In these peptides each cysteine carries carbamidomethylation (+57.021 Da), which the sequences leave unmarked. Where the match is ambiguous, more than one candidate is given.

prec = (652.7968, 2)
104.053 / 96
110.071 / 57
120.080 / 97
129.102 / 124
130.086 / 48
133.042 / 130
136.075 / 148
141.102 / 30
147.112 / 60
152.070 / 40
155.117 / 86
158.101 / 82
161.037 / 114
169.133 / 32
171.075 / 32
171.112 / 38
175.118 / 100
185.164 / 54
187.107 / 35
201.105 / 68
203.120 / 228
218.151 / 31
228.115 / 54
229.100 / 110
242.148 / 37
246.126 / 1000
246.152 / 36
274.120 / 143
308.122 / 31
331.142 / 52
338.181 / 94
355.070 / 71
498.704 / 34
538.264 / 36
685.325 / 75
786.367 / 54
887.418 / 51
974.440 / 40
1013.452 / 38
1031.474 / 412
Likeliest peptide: CIGSTTFAEYR
Reliability: 0.99
Other contenders: none close
Modified residues: only the fixed ones
Molecular formula: C56H85N15O19S
Precursor error: -5.9 ppm
Intensity explained: 61%
Backbone bonds with an ion: 8 of 10
Order not fixed by the main ion series: C1-I2, A8-E9
Annotated peaks: 246.126 = a2, 1031.474 = y9, 136.075 = Imm-Y, 274.120 = b2, 133.042 = a1, 175.118 = y1, 120.080 = Imm-F, 338.181 = y2, 685.325 = y5, 786.367 = y6, 331.142 = b3, 887.418 = y7, 974.440 = y8, 1013.452 = y9-H2O, 171.112 = int(IG), 538.264 = y4

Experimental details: The peptides come from proteins digested with trypsin. Instrument and fragmentation method: Q Exactive, HCD.